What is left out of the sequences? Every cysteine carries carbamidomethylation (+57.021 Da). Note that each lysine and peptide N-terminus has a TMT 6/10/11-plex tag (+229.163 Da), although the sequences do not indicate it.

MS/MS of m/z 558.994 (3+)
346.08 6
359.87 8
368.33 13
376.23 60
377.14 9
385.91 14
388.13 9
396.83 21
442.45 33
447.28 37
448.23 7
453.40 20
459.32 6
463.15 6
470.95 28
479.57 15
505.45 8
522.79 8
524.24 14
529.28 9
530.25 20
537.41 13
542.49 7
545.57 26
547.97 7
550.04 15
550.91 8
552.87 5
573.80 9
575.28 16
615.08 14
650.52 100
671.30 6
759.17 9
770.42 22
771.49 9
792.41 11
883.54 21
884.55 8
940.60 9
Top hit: LAQEVLGCQAK [very high]
Formula: C67[13C]8H129N17[15N]2O21S; Theoretical neutral mass: 1673.9540 Da; Matched intensity: 71%; Bonds covered: 7 of 10; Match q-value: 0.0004; From protein: Actin maturation protease (ACTMAP, Q5BKX5); Protein's organism: Homo sapiens; Neutral mass: 1673.960 Da; Order taken from the database: L1-E4
Assigned peaks:
mz,ion
376.23,y1 +K
447.28,y2 +A
575.28,y3 +Q
368.33,y4^2 +C
792.41,y5 +G
396.83,y5^2
453.40,y6^2 +L
671.30,b4
770.42,b5 +V
385.91,b5^2
883.54,b6 +L
442.45,b6^2
940.60,b7 +G
470.95,b7^2
615.08,b9^2 +CQ
650.52,b10^2 +A
524.24,b3-H2O
377.14,y1+i
448.23,y2+i
771.49,b5+i
884.55,b6+i

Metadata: This sample is of Homo sapiens origin. Doxycycline-induced AT1R-APEX cells, biotin-phenol/H2O2 labeling, TCA precipitation, streptavidin enrichment, LysC/trypsin on-bead digestion, SL-TMT labeling and pooling, Sep-Pak C18; Orbitrap Fusion / Fusion Lumos LC-MS/MS. Experimental condition: material: cells (streptavidin-enriched proximity-labeled proteins); genotype: doxycycline-inducible AT1R-APEX overexpression; extract: biotin-streptavidin enrichment; method: TMT multiplexed labeling, Orbitrap. Proteolytic enzyme: trypsin. Fragmentation = CID. Low-resolution MS/MS; allow 0.5 m/z on fragment masses.